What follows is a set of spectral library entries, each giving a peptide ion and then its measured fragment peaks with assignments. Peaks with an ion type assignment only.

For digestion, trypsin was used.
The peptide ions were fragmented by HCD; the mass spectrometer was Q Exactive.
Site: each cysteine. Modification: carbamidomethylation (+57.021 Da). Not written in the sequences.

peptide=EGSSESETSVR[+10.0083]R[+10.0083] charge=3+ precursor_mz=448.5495
1. 102.056 / 35.2 (a1)
2. 159.077 / 9.3 (a2)
3. 169.061 / 26.6 (b2-H2O)
4. 185.128 / 32.8 (y1)
5. 189.087 / 18.1 (internal-TS)
6. 199.072 / 21.2 (internal-SE-H2O)
7. 217.082 / 16.4 (internal-SE)
8. 269.171 / 8.9 (y4 2+)
9. 319.697 / 18.1 (y5 2+)
10. 384.218 / 17.0 (y6 2+)
11. 427.734 / 100.0 (y7 2+)
12. 483.249 / 22.2 (y8-H2O 2+)
13. 492.254 / 40.1 (y8 2+)
14. 526.766 / 7.9 (y9-H2O 2+)
15. 535.769 / 62.4 (y9 2+)
16. 579.285 / 21.6 (y10 2+)
P(correct): 0.99

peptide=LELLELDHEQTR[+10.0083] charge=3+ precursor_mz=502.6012
1. 101.071 / 5.8 (imm Q)
2. 102.056 / 23.9 (imm E)
3. 110.072 / 32.3 (imm H)
4. 185.128 / 27.8 (y1)
5. 199.181 / 30.7 (internal-LL-CO)
6. 215.140 / 100.0 (a2)
7. 227.176 / 18.0 (internal-LL)
8. 243.134 / 78.5 (b2)
9. 340.671 / 18.3 (y5 2+)
10. 356.217 / 15.1 (b3)
11. 454.726 / 18.6 (y7 2+)
12. 519.247 / 6.2 (y8 2+)
13. 519.748 / 6.4 (y8 2+ M+1)
14. 543.278 / 19.3 (y4)
15. 575.792 / 24.9 (y9 2+)
16. 632.330 / 18.1 (y10 2+)
17. 680.338 / 31.0 (y5)
18. 795.359 / 25.0 (y6)
19. 908.441 / 18.7 (y7)
20. 1037.482 / 16.7 (y8)
P(correct): 0.99

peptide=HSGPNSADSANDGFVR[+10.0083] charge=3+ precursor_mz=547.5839
1. 110.072 / 22.2 (imm H)
2. 120.081 / 24.3 (imm F)
3. 185.128 / 88.1 (y1)
4. 225.098 / 20.3 (b2)
5. 281.623 / 32.8 (b6-H2O 2+)
6. 282.120 / 28.7 (b3)
7. 284.198 / 18.3 (y2)
8. 488.287 / 92.3 (y4)
9. 493.212 / 33.4 (b5)
10. 603.315 / 56.9 (y5)
11. 717.360 / 100.0 (y6)
12. 990.449 / 30.9 (y9)
P(correct): 0.99

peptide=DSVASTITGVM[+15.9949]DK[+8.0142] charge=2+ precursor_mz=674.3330
1. 137.117 / 52.5 (y1-H2O)
2. 155.128 / 39.5 (y1)
3. 175.072 / 21.1 (a2)
4. 203.067 / 40.4 (b2)
5. 284.125 / 100.0 (b3-H2O)
6. 302.135 / 50.4 (b3)
7. 373.173 / 23.3 (b4)
8. 417.189 / 36.2 (y3)
9. 573.281 / 32.5 (y5)
10. 911.494 / 38.5 (y9-CH4SO)
11. 975.495 / 40.7 (y9)
P(correct): 0.99

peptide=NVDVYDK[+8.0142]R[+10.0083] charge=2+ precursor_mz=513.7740
1. 136.076 / 42.3 (imm Y)
2. 185.128 / 45.9 (y1)
3. 186.124 / 100.0 (a2)
4. 214.119 / 23.8 (b2)
5. 321.237 / 68.9 (y2)
6. 329.147 / 11.3 (b3)
7. 599.330 / 13.6 (y4)
8. 698.403 / 17.8 (y5)
9. 813.425 / 63.9 (y6)
P(correct): 0.99